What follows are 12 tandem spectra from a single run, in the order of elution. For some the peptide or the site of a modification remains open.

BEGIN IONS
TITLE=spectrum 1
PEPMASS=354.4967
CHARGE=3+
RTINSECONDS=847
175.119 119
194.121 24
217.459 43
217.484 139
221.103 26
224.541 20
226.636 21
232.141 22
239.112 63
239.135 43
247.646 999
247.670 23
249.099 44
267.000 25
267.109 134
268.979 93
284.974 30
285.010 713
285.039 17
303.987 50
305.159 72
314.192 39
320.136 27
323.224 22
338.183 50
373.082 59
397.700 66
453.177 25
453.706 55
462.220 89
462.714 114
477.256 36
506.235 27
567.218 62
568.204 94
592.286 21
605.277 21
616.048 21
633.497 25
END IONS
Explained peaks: 175.12 (y1) | 239.11 (a2) | 239.14 (y3-NH3++) | 247.65 (y3++) | 249.10 (b2-H2O) | 267.11 (b2) | 305.16 (y4++) | 314.19 (y2-NH3) | 320.14 (b3-H2O) | 453.18 (b4) | 453.71 (y7-H2O++) | 462.71 (y7++) | 477.26 (y3-NH3) | 568.20 (b5) | 592.29 (y4-NH3)
Match: HEAN[+0.9840]DYRR
Assignment confidence: very strong
Competing matches: none
Error: -0.3 ppm; Stretches of unproven order: A3-N4, Y6-R7

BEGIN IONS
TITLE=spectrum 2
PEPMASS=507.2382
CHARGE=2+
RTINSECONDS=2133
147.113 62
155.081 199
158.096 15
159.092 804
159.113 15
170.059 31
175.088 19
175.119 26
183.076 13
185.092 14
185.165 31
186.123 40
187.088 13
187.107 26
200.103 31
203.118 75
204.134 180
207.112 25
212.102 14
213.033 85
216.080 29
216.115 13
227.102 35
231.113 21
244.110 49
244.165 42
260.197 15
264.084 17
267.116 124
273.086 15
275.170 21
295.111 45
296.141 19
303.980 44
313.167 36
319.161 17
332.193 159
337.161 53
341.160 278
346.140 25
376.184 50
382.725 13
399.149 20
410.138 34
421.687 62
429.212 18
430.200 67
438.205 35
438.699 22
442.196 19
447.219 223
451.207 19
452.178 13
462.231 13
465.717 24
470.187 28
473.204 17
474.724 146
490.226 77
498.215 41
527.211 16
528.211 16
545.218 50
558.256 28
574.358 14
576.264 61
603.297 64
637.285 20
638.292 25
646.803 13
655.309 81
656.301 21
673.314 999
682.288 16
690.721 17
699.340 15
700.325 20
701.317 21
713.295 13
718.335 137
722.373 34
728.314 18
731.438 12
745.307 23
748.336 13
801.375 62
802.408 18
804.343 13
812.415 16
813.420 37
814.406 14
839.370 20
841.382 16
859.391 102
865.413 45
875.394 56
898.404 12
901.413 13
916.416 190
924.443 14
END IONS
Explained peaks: 147.11 (y1) | 155.08 (b2) | 159.09 (imm(W)) | 186.12 (y2-H2O) | 187.11 (y2-NH3) | 204.13 (y2) | 216.12 (internal GW-CO) | 227.10 (internal PE) | 244.11 (internal GW) | 275.17 (y3) | 313.17 (a3) | 332.19 (y4) | 337.16 (y7++) | 341.16 (b3) | 399.15 (internal PEDG) | 421.69 (y8-NH3++) | 429.21 (y5-H2O) | 430.20 (y8++) | 447.22 (y5) | 470.19 (internal PEDGA) | 527.21 (internal PEDGAG) | 528.21 (internal WPED) | 558.26 (y6-H2O) | 576.26 (y6) | 655.31 (y7-H2O) | 673.31 (y7) | 682.29 (b6) | 841.38 (y8-H2O) | 859.39 (y8) | 898.40 (y9-H2O) | 916.42 (y9)
Match: PGWPEDGAGK
Assignment confidence: very strong
Competing matches: none
Error: +0.4 ppm; Termini: one end was not made by the enzyme; Stretches of unproven order: none

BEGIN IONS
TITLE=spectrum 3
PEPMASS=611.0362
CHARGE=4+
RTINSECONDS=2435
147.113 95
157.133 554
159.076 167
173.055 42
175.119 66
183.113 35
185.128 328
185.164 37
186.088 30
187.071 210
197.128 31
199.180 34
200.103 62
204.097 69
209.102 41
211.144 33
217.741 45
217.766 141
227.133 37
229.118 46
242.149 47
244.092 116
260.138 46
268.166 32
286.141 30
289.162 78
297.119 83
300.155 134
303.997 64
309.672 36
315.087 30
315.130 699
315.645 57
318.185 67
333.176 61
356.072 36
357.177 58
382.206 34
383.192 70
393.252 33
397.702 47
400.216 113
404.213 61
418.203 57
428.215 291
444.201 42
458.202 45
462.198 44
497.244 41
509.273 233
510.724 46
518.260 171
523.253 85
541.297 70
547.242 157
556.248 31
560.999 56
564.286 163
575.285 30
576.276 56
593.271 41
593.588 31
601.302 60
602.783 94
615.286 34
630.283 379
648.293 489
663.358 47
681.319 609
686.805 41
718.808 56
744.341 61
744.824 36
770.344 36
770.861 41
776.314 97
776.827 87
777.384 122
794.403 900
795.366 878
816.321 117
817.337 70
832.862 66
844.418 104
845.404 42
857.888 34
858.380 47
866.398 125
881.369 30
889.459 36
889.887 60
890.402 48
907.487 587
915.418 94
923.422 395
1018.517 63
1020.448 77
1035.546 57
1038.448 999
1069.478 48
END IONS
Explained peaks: 147.11 (y1) | 157.13 (a2) | 185.13 (b2) | 197.13 (y3++) | 393.25 (y3) | 523.25 (y8++) | 564.29 (b6) | 593.59 (y14+++) | 663.36 (b7) | 686.81 (y11-CH4SO++) | 718.81 (y11++) | 776.31 (y12++) | 832.86 (y13++) | 845.40 (b15++) | 857.89 (y14-CH4SO++) | 881.37 (y14-NH3++) | 889.89 (y14++)
Match: LAHGGQVNLDM[+15.9949]EDHRDEDFVK
Assignment confidence: moderate
Competing matches: none

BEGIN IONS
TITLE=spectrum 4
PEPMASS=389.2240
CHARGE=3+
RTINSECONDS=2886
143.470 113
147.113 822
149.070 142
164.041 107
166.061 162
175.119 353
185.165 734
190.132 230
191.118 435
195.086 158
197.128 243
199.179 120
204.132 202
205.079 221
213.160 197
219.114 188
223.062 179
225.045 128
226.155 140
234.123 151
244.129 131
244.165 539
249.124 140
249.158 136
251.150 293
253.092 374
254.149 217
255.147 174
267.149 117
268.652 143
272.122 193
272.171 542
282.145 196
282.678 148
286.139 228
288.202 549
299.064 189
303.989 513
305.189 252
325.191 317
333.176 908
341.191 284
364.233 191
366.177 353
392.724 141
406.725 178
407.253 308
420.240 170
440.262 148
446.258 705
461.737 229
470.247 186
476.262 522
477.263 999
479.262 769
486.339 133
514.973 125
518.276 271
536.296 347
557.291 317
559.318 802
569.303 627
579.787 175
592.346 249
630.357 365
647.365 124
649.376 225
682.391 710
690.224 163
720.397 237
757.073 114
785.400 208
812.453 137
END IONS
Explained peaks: 147.11 (y1) | 199.18 (a2) | 333.18 (y3) | 364.23 (b3) | 366.18 (internal LHD) | 446.26 (y4) | 461.74 (y8-NH3++) | 470.25 (y8++) | 479.26 (b4) | 518.28 (y9-NH3++) | 557.29 (y5-NH3) | 592.35 (b5) | 720.40 (b6) | 785.40 (y7-NH3)
Match: LLHDLQIGEK
Assignment confidence: moderate
Competing matches: none

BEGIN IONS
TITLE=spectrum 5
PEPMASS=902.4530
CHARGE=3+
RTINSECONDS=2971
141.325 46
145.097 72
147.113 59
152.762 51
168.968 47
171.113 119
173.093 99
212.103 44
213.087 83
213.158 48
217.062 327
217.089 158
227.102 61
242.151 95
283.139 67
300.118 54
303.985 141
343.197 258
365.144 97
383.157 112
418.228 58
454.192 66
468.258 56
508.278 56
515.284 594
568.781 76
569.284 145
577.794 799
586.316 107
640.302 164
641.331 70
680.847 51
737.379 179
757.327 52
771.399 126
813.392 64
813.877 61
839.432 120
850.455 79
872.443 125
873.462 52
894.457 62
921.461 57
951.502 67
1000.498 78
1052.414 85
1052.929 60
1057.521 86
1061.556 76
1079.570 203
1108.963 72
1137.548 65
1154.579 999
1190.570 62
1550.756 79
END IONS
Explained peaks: 145.10 (internal AT-CO) | 147.11 (y1) | 171.11 (b2) | 173.09 (internal AT) | 212.10 (internal PGG) | 213.09 (internal PD) | 227.10 (internal PE) | 242.15 (b3) | 283.14 (internal APGG) | 300.12 (internal PDS) | 343.20 (b4) | 418.23 (y4) | 508.28 (internal PEPAL) | 515.28 (y5) | 568.78 (y13-H2O++) | 569.28 (b6) | 577.79 (y13++) | 586.32 (y6) | 737.38 (b8) | 771.40 (y8) | 813.39 (y18++) | 850.46 (b9) | 872.44 (y9) | 951.50 (b10) | 1000.50 (y11) | 1057.52 (y12) | 1061.56 (b11-H2O) | 1079.57 (b11) | 1137.55 (y13-NH3) | 1154.58 (y13) | 1550.76 (b16)
Match: AVATPEPALTQPDSTAPGGATGQAPPSSK as its M+1 isotope
Assignment confidence: very strong
Competing matches: none
Stretches of unproven order: A1-V2, P5-E6, P7-A8, P12-A16, G19-A20, G22-Q23, P26-S28

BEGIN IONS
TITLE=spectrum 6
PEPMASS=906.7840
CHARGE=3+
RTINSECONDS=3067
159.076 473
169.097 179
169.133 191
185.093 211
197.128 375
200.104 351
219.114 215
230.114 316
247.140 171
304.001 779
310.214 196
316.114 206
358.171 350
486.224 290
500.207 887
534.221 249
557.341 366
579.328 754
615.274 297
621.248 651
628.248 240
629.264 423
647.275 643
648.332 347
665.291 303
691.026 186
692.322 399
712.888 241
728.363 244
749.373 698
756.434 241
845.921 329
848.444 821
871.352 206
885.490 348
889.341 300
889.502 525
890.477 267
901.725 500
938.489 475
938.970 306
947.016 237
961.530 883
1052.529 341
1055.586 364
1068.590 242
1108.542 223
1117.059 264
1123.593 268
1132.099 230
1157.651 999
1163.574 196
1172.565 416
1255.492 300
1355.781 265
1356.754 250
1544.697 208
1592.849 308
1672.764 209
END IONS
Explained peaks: 159.08 (b2) | 169.10 (internal PA) | 169.13 (internal PV-CO) | 197.13 (internal PV) | 200.10 (internal AQ) | 230.11 (b3) | 310.21 (internal PVI) | 358.17 (b4) | 486.22 (b5) | 579.33 (y11++) | 615.27 (b6) | 648.33 (y6) | 712.89 (y14-H3PO4++) | 728.36 (b7) | 749.37 (y7) | 845.92 (y16++) | 848.44 (y8) | 889.50 (y18-H3PO4++) | 938.49 (y18++) | 947.02 (y19-H3PO4++) | 961.53 (y9) | 1052.53 (y20++) | 1108.54 (b11-NH3) | 1117.06 (y21++) | 1132.10 (y22-H3PO4++) | 1157.65 (y11) | 1172.57 (y22-NH3++) | 1592.85 (y16-H3PO4)
Match: SAAQQELDGKPAS[+79.9663]PTPVIVTSQTANK
Assignment confidence: strong
Competing matches: SAAQQELDGKPASPT[+79.9663]PVIVTSQTANK (very weak)
Localization is not certain.
Error: +1.1 ppm; Stretches of unproven order: S1-A2, G9-K10, P11-T15, P16-V17, S21-K26

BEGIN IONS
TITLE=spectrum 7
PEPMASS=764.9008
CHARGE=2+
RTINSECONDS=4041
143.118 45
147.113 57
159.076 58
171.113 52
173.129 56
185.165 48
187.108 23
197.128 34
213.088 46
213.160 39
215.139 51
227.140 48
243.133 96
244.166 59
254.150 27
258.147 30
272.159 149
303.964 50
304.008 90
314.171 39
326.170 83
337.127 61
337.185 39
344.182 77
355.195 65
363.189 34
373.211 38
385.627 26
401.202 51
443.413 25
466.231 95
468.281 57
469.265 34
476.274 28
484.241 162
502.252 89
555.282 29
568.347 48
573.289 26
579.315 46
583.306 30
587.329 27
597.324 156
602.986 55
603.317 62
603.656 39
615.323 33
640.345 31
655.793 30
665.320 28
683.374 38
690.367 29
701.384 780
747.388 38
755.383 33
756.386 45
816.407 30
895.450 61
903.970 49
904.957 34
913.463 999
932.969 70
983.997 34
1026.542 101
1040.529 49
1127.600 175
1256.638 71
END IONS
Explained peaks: 147.11 (y1) | 159.08 (b2) | 197.13 (internal TL-H2O) | 213.09 (internal PD) | 215.14 (internal TL) | 243.13 (internal LE) | 244.17 (a3) | 254.15 (b3-H2O) | 258.15 (y2-H2O) | 272.16 (b3) | 314.17 (internal ALE) | 326.17 (internal LPD) | 344.18 (internal LET) | 363.19 (y3) | 373.21 (a4) | 401.20 (b4) | 476.27 (y4) | 484.24 (b5-H2O) | 502.25 (b5) | 597.32 (b6-H2O) | 683.37 (y7-H2O) | 701.38 (y7) | 816.41 (y8) | 895.45 (y9-H2O) | 913.46 (y9) | 1026.54 (y10) | 1127.60 (y11) | 1256.64 (y12)
Match: SALETLPDPGALSEK as its M+1 isotope
Assignment confidence: very strong
Competing matches: none
Stretches of unproven order: S1-A2, P9-A11, S13-E14

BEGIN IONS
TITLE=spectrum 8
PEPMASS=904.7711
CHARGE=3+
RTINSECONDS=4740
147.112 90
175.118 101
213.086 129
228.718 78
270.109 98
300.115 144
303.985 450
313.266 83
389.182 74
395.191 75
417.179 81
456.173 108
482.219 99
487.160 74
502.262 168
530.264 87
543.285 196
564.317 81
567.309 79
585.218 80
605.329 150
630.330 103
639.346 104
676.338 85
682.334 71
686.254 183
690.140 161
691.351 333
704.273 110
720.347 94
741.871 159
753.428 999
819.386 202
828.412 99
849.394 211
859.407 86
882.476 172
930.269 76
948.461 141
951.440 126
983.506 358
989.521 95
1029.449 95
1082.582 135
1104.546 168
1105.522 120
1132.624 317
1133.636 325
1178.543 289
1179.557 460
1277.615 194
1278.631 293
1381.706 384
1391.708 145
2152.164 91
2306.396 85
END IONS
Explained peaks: 175.12 (y1) | 456.17 (b4-H2O) | 543.29 (y5) | 585.22 (b5-H2O) | 639.35 (y6-NH3) | 682.33 (y13-H2O++) | 686.25 (b6-H2O) | 691.35 (y13++) | 704.27 (b6) | 741.87 (y14++) | 753.43 (y7) | 882.48 (y8) | 983.51 (y9) | 1029.45 (b9) | 1082.58 (y10) | 1381.71 (y13)
Match: EESQETPDISITPSDVTEPLPEAAR as its M+1 isotope
Assignment confidence: strong
Competing matches: none
Stretches of unproven order: E1-T6, P7-I9, S10-I11, P13-D15, P19-L20, P21-A24

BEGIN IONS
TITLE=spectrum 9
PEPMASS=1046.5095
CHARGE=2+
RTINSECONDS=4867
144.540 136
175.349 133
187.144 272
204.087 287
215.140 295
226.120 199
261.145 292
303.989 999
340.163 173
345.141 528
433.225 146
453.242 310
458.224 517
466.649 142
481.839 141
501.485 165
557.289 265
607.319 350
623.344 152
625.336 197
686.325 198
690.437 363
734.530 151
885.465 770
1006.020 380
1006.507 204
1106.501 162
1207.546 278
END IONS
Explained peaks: 261.15 (y2) | 340.16 (internal PQN) | 345.14 (b3) | 433.23 (y4) | 453.24 (internal PQNL) | 458.22 (b4) | 557.29 (b5) | 686.33 (b6) | 885.47 (y8) | 1106.50 (b9) | 1207.55 (b10)
Match: TNEIVEEQYTPQNLATLE
Assignment confidence: strong
Competing matches: none
Error: +1.7 ppm; Termini: one end was not made by the enzyme; Stretches of unproven order: T1-E3, E7-Y9, P11-L14, A15-T16, L17-E18

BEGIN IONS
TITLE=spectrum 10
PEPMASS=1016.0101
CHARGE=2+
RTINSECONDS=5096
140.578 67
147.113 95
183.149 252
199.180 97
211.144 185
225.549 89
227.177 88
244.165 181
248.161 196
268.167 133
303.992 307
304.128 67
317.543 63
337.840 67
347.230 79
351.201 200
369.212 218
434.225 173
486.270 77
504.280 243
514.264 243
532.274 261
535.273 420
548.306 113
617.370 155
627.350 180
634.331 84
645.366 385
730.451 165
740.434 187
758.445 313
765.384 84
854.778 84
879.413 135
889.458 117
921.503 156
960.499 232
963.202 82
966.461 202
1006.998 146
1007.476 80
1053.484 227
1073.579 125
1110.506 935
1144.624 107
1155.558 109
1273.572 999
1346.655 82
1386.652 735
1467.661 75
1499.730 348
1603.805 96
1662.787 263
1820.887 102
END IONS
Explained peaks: 147.11 (y1) | 183.15 (a2) | 199.18 (internal IL-CO) | 211.14 (b2) | 227.18 (internal IL) | 248.16 (y2) | 268.17 (b3) | 351.20 (b4-H2O) | 369.21 (b4) | 434.23 (y4) | 504.28 (a5) | 514.26 (b5-H2O) | 532.27 (b5) | 535.27 (y5) | 627.35 (b6-H2O) | 634.33 (y6) | 645.37 (b6) | 730.45 (a7) | 740.43 (b7-H2O) | 758.45 (b7) | 765.38 (y7) | 879.41 (y8) | 921.50 (b8) | 966.46 (y9) | 1007.00 (prec-H2O++) | 1007.48 (prec-NH3++) | 1053.48 (y10) | 1110.51 (y11) | 1273.57 (y12) | 1386.65 (y13) | 1499.73 (y14) | 1662.79 (y15) | 1820.89 (y17)
Match: PLGTYILYGSSNMVTGETK
Assignment confidence: very strong
Competing matches: none
Error: +1.3 ppm; Stretches of unproven order: P1-L2, G16-E17

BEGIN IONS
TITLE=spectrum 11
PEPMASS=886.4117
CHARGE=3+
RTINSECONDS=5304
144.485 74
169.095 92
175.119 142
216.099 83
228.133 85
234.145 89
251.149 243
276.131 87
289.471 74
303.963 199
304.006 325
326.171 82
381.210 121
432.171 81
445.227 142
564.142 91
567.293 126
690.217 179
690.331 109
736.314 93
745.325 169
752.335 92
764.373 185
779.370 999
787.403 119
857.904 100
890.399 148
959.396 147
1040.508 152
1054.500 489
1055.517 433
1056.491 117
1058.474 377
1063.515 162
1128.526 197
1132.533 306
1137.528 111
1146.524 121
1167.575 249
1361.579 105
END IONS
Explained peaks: 216.10 (internal SQ) | 234.15 (y2) | 381.21 (y3) | 432.17 (internal SESQ) | 567.29 (y4) | 736.31 (b13-H2O++) | 745.33 (b13++) | 779.37 (y6) | 890.40 (y7-NH3) | 959.40 (b8) | 1054.50 (y8) | 1058.47 (b9) | 1167.58 (y9) | 1361.58 (b12)
Match: LREDQDDSVSESQIFQPDWFSK as its M+1 isotope
Assignment confidence: strong
Competing matches: none
Stretches of unproven order: L1-S8, S10-S12, F15-Q16, P17-D18, S21-K22

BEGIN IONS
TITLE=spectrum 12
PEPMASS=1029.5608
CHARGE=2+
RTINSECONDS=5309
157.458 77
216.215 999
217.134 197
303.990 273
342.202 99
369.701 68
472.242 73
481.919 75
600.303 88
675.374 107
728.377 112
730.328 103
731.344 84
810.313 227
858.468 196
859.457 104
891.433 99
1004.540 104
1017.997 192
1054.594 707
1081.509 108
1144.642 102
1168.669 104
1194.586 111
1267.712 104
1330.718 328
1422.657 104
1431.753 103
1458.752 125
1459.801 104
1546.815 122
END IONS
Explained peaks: 342.20 (b3) | 728.38 (b7) | 858.47 (y7) | 891.43 (b8) | 1004.54 (b9) | 1054.59 (y9) | 1330.72 (y11) | 1546.82 (y13)
Match: LLDAVDTYIPVPTRDLEK
Assignment confidence: strong
Competing matches: none
Error: +1.3 ppm; Stretches of unproven order: L1-D3, A4-V5, D6-T7, P10-V11, P12-K18

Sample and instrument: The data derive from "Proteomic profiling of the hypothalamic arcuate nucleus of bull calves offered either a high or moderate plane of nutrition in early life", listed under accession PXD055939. This one is from Bos taurus. Experimental condition: material: hypothalamic arcuate nucleus. Proteolytic enzyme: trypsin. Instrument: Q Exactive HF; fragmentation: HCD.